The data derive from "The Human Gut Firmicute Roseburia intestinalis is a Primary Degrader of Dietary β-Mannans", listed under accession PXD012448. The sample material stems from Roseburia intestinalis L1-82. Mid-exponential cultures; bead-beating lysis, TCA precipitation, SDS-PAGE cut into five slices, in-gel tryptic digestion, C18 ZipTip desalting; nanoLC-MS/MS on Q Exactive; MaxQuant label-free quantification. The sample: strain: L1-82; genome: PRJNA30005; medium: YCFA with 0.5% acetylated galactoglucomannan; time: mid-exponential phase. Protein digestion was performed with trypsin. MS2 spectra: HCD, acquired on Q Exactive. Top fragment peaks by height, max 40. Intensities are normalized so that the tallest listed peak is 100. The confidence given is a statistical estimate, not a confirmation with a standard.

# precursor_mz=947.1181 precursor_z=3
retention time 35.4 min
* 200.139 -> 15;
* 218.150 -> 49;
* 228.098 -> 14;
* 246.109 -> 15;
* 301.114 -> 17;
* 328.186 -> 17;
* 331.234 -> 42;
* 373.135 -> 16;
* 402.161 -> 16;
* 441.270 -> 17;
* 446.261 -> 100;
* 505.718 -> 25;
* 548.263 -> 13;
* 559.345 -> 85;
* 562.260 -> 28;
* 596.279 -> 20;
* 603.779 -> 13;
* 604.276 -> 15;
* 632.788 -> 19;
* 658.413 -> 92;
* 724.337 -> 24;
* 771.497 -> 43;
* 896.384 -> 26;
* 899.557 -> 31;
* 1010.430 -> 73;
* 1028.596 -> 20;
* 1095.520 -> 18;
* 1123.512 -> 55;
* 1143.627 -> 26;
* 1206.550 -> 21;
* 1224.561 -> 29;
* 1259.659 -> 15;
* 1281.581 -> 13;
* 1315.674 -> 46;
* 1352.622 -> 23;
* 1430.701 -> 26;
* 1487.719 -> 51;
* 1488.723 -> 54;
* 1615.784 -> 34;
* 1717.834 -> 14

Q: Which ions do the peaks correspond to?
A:
218.150	y2
331.234	y3
446.261	y4
559.345	y5
658.413	y6
771.497	y7
899.557	y8
1028.596	y9
1143.627	y10
1315.674	y12
1430.701	y13
1487.719	y14
1615.784	y16
246.109	b3
596.279	b6
724.337	b7
896.384	b9
1010.430	b10
505.718	b10(2+)
1123.512	b11
562.260	b11(2+)
1224.561	b12
1281.581	b13
1352.622	b14
200.139	y2-H2O
228.098	b3-H2O
1206.550	b12-H2O
603.779	b12-H2O(2+)
604.276	b12-NH3(2+)
1095.520	a11
301.114	internal QGD
328.186	internal VID
373.135	internal DEQ
441.270	internal IVID
1488.723	y14 isotope

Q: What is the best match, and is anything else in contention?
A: SGTVNHQGDNLTGAGDGDDEQIVIDLAK
Chance of being right: 99%